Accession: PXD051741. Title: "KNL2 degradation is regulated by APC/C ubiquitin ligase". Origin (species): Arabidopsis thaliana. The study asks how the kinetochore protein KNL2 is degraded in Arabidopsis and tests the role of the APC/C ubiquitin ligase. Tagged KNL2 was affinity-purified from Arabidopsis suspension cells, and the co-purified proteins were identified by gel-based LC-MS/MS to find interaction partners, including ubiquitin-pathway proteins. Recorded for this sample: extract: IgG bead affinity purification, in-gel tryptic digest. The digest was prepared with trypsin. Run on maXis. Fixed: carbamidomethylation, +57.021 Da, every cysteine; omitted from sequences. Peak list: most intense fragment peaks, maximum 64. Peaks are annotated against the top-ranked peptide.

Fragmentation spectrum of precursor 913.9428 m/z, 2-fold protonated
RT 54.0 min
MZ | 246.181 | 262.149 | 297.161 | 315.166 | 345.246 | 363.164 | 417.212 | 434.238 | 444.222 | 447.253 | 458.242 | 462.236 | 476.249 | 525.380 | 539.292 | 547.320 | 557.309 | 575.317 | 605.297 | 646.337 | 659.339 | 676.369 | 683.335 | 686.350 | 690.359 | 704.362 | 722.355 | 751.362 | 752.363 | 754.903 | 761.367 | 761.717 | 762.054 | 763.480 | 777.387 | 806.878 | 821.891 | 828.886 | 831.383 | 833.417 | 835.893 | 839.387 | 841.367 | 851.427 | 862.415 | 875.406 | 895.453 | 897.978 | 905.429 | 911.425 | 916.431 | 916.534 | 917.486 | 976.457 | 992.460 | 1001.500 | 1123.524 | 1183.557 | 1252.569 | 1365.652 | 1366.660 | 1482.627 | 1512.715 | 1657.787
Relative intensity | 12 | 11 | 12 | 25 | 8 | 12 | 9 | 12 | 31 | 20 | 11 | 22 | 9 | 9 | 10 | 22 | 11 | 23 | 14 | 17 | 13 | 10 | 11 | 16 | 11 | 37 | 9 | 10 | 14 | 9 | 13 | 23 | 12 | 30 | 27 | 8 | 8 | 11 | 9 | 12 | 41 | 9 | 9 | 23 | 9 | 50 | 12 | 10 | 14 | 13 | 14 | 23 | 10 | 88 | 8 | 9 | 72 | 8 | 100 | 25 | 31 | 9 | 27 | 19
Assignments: {"246.18": "y2", "345.25": "y3", "646.34": "y6", "761.37": "y7", "875.41": "y8", "976.46": "y9", "1123.52": "y10", "1252.57": "y11", "1365.65": "y12", "683.34": "y12^2", "1512.72": "y13", "828.89": "y15^2", "315.17": "b4", "462.24": "b5", "575.32": "b6", "704.36": "b7", "851.43": "b8", "1482.63": "b14", "444.22": "b5-H2O", "557.31": "b6-H2O", "686.35": "b7-H2O", "833.42": "b8-H2O", "434.24": "a5", "547.32": "a6", "676.37": "a7", "905.43": "p-NH3^2", "363.16": "int. FTN", "1366.66": "y12 iso1"}
Likeliest peptide: AVGSFLEFTNDGDEVVK
Confidence in the match: 0.99
Modifications: none; Elemental formula: C81H123N19O29; Calculated mass: 1825.8734 Da; Intensity explained: 61%; Bond coverage: 11 of 16; Precursor neutral mass: 1825.871 Da; Residues whose order the peaks leave open: A1-V2, G3-S4, G12-E14, V16-K17